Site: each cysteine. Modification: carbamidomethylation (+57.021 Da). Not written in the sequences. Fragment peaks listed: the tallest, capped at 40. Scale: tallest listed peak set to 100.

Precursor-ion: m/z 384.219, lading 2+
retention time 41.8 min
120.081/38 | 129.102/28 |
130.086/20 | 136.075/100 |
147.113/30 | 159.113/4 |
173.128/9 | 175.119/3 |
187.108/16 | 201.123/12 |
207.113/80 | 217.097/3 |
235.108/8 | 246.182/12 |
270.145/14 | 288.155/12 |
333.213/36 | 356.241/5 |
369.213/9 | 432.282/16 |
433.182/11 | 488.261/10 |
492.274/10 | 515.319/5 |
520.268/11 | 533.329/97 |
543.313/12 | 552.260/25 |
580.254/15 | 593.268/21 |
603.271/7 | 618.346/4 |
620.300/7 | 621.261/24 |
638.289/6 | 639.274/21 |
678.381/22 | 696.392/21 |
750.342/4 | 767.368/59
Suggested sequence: AYTVSVK (confidence 0.99)
Modified residues: none
Intensity explained: 64%
Bond coverage: 6 of 6
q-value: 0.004
Termini: one end was not made by the enzyme
Order taken from the database: none
Fragment matches:
y1: 147.113
y2: 246.182
y3: 333.213
y4: 432.282
y5: 533.329
y6: 696.392
b2: 235.108
y1-H2O: 129.102
y1-NH3: 130.086
y5-H2O: 515.319
y6-H2O: 678.381
b2-H2O: 217.097
a2: 207.113
internal VS-CO: 159.113
internal TV-CO: 173.128
internal VS: 187.108
internal TV: 201.123
internal TVS-H2O: 270.145
internal TVS: 288.155
Imm-Y: 136.075

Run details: enzyme=trypsin. The mass spectrometer used for acquisition was Orbitrap Exploris 480.